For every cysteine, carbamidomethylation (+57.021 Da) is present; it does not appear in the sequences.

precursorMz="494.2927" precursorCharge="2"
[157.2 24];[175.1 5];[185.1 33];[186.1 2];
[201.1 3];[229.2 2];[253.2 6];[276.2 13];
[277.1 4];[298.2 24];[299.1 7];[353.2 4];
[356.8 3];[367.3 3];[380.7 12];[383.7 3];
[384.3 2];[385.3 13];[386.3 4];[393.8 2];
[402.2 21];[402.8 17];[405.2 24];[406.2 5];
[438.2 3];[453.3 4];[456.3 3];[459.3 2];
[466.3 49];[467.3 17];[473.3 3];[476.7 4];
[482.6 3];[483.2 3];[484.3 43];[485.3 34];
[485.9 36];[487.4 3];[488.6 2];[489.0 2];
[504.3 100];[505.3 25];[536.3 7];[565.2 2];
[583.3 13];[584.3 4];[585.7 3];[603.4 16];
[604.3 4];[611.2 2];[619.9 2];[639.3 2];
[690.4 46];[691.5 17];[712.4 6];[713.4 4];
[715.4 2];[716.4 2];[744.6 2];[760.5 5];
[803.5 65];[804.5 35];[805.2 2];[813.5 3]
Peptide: AILSVVETR [99%]
Modified residues: none
Cleavages seen: 7 of 8
Protein: V-type proton ATPase subunit a (AB1Y20_016542, A0AB34IBM3)
Position in protein: 351-359
Protein's organism: Prymnesium parvum
Annotated peaks: 175.1 = y1 | 276.2 = y2 | 405.2 = y3 | 504.3 = y4 | 603.4 = y5 | 690.4 = y6 | 803.5 = y7 | 402.2 = y7²⁺ | 185.1 = b2 | 298.2 = b3 | 385.3 = b4 | 484.3 = b5 | 583.3 = b6 | 712.4 = b7 | 813.5 = b8 | 367.3 = b4-H2O | 466.3 = b5-H2O | 456.3 = a5 | 157.2 = a2 or y1-H2O | 386.3 = b4+i | 406.2 = y3+i | 467.3 = b5-H2O+i | 505.3 = y4+i | 584.3 = b6+i | 604.3 = y5+i | 691.5 = y6+i | 713.4 = b7+i | 804.5 = y7+i

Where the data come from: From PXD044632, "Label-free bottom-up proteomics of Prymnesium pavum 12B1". Organism of origin: Prymnesium parvum. Sample details: strain: 12B1; material: lyophilized cell pellet; extract: tryptic peptides (urea/SDS lysate). Enzyme used for proteolysis: trypsin. Instrument: Orbitrap Fusion, CID. Fragment masses are of low resolution, good to about 0.5 m/z.